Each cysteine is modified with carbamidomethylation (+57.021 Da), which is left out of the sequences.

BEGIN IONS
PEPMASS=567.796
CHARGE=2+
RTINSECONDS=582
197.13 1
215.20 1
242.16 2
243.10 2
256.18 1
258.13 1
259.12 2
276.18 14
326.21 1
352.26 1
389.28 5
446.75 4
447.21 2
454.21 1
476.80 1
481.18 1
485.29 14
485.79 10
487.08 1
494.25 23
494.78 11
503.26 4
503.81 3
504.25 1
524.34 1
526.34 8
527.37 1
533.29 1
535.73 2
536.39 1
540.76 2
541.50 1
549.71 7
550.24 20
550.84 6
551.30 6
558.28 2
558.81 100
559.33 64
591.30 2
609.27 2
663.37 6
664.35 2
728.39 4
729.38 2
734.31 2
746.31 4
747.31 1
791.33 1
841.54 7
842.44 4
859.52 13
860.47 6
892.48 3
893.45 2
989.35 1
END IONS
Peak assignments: 276.18 -> y2, 389.28 -> y3, 526.34 -> y4, 663.37 -> y5, 892.48 -> y7, 446.75 -> y7++, 503.26 -> y8++, 243.10 -> b2, 609.27 -> b5, 746.31 -> b6, 859.52 -> b7, 591.30 -> b5-H2O, 728.39 -> b6-H2O, 841.54 -> b7-H2O, 485.29 -> b8-H2O++, 494.25 -> b8++ or y8-H2O++, 558.81 -> p-H2O++, 527.37 -> y4 isotope, 664.35 -> y5 isotope, 747.31 -> b6 isotope, 860.47 -> b7 isotope, 893.45 -> y7 isotope
First choice: ELTQHHIKE (99%)
Mods: none | Chemical formula: C49H79N15O16 | Source protein: Major facilitator superfamily (MFS) profile domain-containing protein (AB1Y20_020884, A0AB34JYI1) | Taxon: Prymnesium parvum | Residues the ladder does not order: T3-Q4, K8-E9

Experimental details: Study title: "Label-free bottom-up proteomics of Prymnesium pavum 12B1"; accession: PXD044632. The sample was obtained from Prymnesium parvum. The protease here was trypsin. The measurements used Orbitrap Fusion as the mass spectrometer and CID for fragmentation. The fragment scans are low resolution (about ±0.5 m/z).